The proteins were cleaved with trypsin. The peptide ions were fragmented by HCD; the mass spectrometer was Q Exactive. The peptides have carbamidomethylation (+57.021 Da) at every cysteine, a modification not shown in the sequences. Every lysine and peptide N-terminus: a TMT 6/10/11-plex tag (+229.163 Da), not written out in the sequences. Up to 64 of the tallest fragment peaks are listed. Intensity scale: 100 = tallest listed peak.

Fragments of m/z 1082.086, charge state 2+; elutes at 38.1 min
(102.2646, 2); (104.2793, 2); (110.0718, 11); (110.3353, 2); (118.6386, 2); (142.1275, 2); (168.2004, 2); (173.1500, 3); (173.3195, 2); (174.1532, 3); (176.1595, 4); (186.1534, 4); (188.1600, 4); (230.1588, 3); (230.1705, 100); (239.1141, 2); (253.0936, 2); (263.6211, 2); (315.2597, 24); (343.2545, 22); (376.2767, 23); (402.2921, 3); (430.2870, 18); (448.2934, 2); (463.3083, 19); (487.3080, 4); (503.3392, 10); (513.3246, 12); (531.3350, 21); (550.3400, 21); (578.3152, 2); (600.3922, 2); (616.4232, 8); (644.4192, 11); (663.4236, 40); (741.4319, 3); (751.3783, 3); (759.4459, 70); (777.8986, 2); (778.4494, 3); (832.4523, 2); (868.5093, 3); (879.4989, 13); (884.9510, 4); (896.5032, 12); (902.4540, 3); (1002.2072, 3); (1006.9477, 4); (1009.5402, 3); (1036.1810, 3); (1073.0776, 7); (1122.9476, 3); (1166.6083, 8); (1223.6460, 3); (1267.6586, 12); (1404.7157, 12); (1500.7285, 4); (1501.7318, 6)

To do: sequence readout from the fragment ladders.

The precursor ion (m/z 1082.086, charge 2+) has a neutral mass of 2162.157 Da.

From the C-terminus, the y series, with water plus one proton (19.018) as its origin:
y1 376.2767: +357.2589 = K(+229.16)
y2 463.3083: +87.0316 = S
y3 550.3400: +87.0317 = S
y4 663.4236: +113.0836 = L/I
y5 778.4494: +115.0258 = D
y6 879.4989: +101.0495 = T
y ion 1166.6083: +287.1094 = maybe T + W; order not shown
y ion 1267.6586: +101.0503 = T
y ion 1404.7157: +137.0571 = H
Interval from the last y ion to the full peptide (MH+): 758.45 = residues not identified by this step

We read the b series from the N-terminus, starting from a proton (1.007):
b1 343.2545: +342.2472 = L/I with the terminal +229.16
b2 430.2870: +87.0325 = S
b3 531.3350: +101.0480 = T
b4 644.4192: +113.0842 = L/I
b5 759.4459: +115.0267 = D
b6 896.5032: +137.0573 = H
b ion 1500.7285: +604.2253 = residues not identified by this step

Result: LSTLDHT[287.1094 Da]TDLSSK, incomplete where a mass is shown. Any L could be I.

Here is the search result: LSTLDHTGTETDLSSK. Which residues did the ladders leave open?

Gap 287.1094 -> GTE (287.112)
Whole peptide: calculated 2162.147 Da, measured 2162.157.

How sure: 99%
Fragment matches: 110.0718 is immonium H, 230.1705 is whole tag, 239.1141 is int(HT), 253.0936 is int(DH), 315.2597 is a1+, 343.2545 is b1+, 376.2767 is y1+, 402.2921 is a2+, 430.2870 is b2+, 463.3083 is y2+, 503.3392 is a3+, 513.3246 is b3-H2O+, 531.3350 is b3+, 550.3400 is y3+, 578.3152 is b9++, 616.4232 is a4+, 644.4192 is b4+, 663.4236 is y4+, 741.4319 is b5-H2O+, 759.4459 is b5+, 778.4494 is y5+, 868.5093 is a6+, 879.4989 is y6+, 896.5032 is b6+, 1073.0776 is precursor-H2O++, 1166.6083 is y9+, 1267.6586 is y10+, 1404.7157 is y11+, 1500.7285 is b12+, 1501.7318 is y12-H2O+